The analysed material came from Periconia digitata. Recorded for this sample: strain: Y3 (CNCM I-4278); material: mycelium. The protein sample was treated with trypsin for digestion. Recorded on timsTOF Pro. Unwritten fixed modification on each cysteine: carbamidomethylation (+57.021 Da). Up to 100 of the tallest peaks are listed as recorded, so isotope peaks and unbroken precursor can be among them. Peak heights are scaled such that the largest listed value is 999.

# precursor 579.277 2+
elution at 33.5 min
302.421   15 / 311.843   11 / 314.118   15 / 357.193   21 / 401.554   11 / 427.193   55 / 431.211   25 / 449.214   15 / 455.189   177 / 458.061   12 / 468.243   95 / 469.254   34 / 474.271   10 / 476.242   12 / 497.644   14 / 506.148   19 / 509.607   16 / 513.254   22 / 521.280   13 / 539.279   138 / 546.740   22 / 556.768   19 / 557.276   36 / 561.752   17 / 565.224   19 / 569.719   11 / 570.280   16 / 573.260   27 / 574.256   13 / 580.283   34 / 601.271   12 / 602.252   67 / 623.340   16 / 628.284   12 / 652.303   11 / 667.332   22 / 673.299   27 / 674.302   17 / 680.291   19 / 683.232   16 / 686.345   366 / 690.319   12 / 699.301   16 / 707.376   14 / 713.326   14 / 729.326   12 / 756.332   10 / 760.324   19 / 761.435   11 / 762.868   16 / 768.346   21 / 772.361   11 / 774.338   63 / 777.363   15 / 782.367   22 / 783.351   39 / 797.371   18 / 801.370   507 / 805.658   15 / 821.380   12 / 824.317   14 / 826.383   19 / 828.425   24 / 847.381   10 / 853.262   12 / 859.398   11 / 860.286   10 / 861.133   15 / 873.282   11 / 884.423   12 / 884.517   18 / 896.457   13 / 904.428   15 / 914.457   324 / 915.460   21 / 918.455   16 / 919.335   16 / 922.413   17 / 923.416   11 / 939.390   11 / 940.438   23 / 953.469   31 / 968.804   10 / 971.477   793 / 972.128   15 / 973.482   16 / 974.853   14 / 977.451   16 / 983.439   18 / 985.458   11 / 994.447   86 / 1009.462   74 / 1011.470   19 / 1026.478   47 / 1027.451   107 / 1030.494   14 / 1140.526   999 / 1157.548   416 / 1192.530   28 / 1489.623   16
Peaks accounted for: 468.243 is y4+; 539.279 is y5+; 686.345 is y6+; 801.370 is y7+; 914.457 is y8+; 971.477 is y9+; 357.193 is b3+; 690.319 is b6+; 896.457 is y8-H2O+; 449.214 is y8-NH3++; 953.469 is y9-H2O+; 601.271 is b5-H2O+; 570.280 is parent-H2O++; 1157.548 is parent+; 915.460 is y8+ isotope
Best candidate: WGLDFATGYK
Confidence: 99%
PTMs: none
Formula: C56H76N12O15
Share of listed intensity explained: 49%
Source protein: Alternative oxidase (PDIGIT_LOCUS8113, A0A9W4UIR3)
Residues: 121-130
Precursor neutral mass: 1156.539 Da
Order taken from the database: T7-K10